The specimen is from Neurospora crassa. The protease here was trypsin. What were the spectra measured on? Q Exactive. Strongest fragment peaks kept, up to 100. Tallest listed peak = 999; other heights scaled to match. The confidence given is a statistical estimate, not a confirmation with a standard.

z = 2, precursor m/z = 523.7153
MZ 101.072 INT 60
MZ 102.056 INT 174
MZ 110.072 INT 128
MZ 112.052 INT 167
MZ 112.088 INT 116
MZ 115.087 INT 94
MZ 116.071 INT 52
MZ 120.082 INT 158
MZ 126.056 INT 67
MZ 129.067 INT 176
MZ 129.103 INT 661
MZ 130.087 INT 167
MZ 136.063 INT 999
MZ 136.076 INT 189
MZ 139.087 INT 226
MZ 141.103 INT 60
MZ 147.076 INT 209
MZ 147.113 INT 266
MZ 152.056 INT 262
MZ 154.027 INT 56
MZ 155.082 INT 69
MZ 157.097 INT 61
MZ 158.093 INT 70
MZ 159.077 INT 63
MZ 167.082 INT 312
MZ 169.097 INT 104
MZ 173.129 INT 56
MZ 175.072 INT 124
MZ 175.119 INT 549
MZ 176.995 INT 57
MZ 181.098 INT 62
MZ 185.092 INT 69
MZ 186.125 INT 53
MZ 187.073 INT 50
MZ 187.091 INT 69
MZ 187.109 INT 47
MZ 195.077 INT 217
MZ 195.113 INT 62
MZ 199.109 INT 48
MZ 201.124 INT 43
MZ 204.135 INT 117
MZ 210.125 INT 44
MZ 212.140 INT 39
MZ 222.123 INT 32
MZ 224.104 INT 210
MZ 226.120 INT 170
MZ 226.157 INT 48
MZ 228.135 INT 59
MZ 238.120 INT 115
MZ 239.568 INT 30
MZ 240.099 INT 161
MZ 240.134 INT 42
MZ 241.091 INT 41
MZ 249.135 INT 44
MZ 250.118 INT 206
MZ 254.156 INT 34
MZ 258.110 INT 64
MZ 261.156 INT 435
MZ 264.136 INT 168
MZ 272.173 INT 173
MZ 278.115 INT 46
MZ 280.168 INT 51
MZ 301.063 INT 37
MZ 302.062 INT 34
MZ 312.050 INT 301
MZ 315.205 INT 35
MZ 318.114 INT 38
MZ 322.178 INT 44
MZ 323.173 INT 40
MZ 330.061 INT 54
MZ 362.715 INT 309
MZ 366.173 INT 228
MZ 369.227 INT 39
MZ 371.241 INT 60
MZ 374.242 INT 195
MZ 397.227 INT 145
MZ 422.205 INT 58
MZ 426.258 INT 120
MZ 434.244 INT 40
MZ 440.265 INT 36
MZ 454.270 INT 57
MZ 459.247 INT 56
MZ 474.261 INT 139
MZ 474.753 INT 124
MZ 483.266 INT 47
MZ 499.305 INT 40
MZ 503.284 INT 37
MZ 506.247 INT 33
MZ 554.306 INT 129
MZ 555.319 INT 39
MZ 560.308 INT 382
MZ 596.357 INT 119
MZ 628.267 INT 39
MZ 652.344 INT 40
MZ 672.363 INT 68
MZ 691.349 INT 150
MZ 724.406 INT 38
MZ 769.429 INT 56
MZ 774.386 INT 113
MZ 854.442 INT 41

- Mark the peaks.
  y1: 147.113
y2: 204.135
y3: 261.156
y4: 374.242
y5: 503.284
y6: 560.308
y7: 691.349
b2: 175.072
y1-H2O: 129.103
y1-NH3: 130.087
y2-H2O: 186.125
y2-NH3: 187.109
y8-H3PO4: 774.386
b3-H3PO4: 258.110
a2: 147.076
imm E: 102.056

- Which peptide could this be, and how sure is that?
    SST(+79.97)MGEIGGK - high
  SS(+79.97)TMGEIGGK - very low
  S(+79.97)STMGEIGGK - very low

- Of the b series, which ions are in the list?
  b2.

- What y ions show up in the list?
  y1, y2, y3, y4, y5, y6 and y7.

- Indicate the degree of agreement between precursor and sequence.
  m/z (calc) = 523.7148; error = +0.9 ppm.